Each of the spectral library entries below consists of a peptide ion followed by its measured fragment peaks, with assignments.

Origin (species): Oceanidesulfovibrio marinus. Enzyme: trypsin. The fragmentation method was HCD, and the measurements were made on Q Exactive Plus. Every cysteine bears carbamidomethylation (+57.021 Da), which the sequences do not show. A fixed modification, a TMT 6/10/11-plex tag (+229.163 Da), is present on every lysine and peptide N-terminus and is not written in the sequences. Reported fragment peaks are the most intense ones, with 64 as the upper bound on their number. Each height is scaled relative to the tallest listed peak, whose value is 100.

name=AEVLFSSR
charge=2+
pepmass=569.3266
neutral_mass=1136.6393
102.055 = 11 immonium E
110.071 = 25
112.087 = 14 immonium R-NH3
115.087 = 11
116.071 = 8
120.081 = 45 immonium F
133.043 = 11
136.076 = 44
142.327 = 10
142.334 = 9
158.092 = 29 y1-NH3
166.053 = 9
175.119 = 100 y1
176.160 = 6
201.087 = 18
220.489 = 13
230.170 = 99 whole tag
245.124 = 32 y2-NH3
248.180 = 56
262.150 = 9 y2
273.212 = 17 a1
293.709 = 11
300.154 = 13
301.209 = 19 b1
324.118 = 13
332.156 = 21 y3-NH3
349.724 = 12
376.275 = 64
402.254 = 8 a2
430.249 = 40 b2
463.307 = 20
479.223 = 8 y4-NH3
489.269 = 9 int EVLF
489.359 = 18
496.249 = 8 y4
522.276 = 13
529.318 = 45 b3
536.308 = 7
536.801 = 41
537.301 = 61
548.314 = 7
554.319 = 10
559.331 = 8
560.322 = 46 precursor-H2O^2
576.391 = 19
586.413 = 16
602.352 = 13
609.335 = 12 y5
630.419 = 7
642.402 = 68 b4
675.458 = 8
685.337 = 11
708.403 = 22 y6
789.471 = 31 b5
837.446 = 17 y7
858.493 = 9 b6-H2O
876.501 = 14 b6
908.484 = 20
945.522 = 6 b7-H2O
962.505 = 7
979.521 = 34
980.522 = 62
982.534 = 34
983.530 = 38
//
Estimated confidence: almost certain, 99%

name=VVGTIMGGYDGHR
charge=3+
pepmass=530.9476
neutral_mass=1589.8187
104.053 = 43 immonium M
110.072 = 7 immonium H
132.700 = 3
136.076 = 19 immonium Y
158.092 = 7 y1-NH3
175.119 = 46 y1
187.071 = 4
220.554 = 6
220.567 = 9
230.170 = 20 whole tag
245.124 = 10
248.180 = 5
263.191 = 6
270.689 = 5
272.172 = 8
275.175 = 6
278.180 = 3
301.243 = 4 a1
324.149 = 4 y5^2
329.238 = 12 b1
344.212 = 8
352.659 = 5 y6^2
369.199 = 38 y3
376.275 = 18
381.170 = 9 y7^2
385.217 = 4
402.218 = 65
428.307 = 6 b2
446.690 = 5 y8^2
447.311 = 9
457.297 = 7
477.322 = 10
478.257 = 6
478.759 = 6
484.226 = 13 y4
485.327 = 13 b3
503.266 = 100
521.809 = 13
522.304 = 10
542.348 = 6
558.380 = 8 a4
568.365 = 18 b4-H2O
585.374 = 3
586.376 = 74 b4
603.327 = 4
604.330 = 5
647.289 = 5 y5
671.465 = 8 a5
681.447 = 9 b5-H2O
685.388 = 5
686.393 = 11
691.456 = 7
699.459 = 37 b5
704.310 = 11 y6
744.308 = 4 y7-NH3
761.332 = 65 y7
791.416 = 5
799.475 = 7
886.505 = 4
892.371 = 22 y8
902.494 = 10
903.491 = 10
904.499 = 12
906.498 = 6
//
Estimated confidence: almost certain, 99%

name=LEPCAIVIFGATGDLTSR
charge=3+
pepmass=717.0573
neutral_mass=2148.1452
110.072 = 5
120.081 = 42 immonium F
133.043 = 5 immonium C(cam)
136.075 = 6
157.133 = 5
169.133 = 8
175.119 = 19 y1
185.165 = 13 int IV-CO
205.097 = 11 int FG
212.103 = 5
213.160 = 10 int IV
230.170 = 24 whole tag
233.165 = 12 int IF-CO
243.134 = 5
248.180 = 7
257.112 = 5
261.159 = 7 int IF
262.151 = 9 y2
276.134 = 5 int FGA
293.691 = 6
318.181 = 7 int IFG
319.689 = 9
343.253 = 7 b1
355.207 = 58
363.198 = 11 y3
365.193 = 14
376.275 = 24
385.134 = 7
399.210 = 5
400.712 = 53
443.257 = 8
444.715 = 5
453.259 = 9
457.254 = 67
472.296 = 22 b2
476.282 = 39 y4
489.359 = 9
506.789 = 36
519.821 = 6
563.331 = 11
589.391 = 5
591.310 = 10 y5
638.370 = 16
647.874 = 6
648.331 = 43 y6
704.894 = 8
729.388 = 19
748.401 = 5
749.378 = 31 y7
770.459 = 8
772.422 = 5 a5
800.416 = 100 b5
820.416 = 25 y8
859.426 = 10 y9-H2O
877.437 = 92 y9
885.511 = 5 a6
913.501 = 77 b6
921.464 = 19
1006.496 = 7 y10-H2O
1012.569 = 54 b7
1024.505 = 60 y10
1125.656 = 12 b8
1137.589 = 26 y11
1236.656 = 8 y12
//
Estimated confidence: almost certain, 99%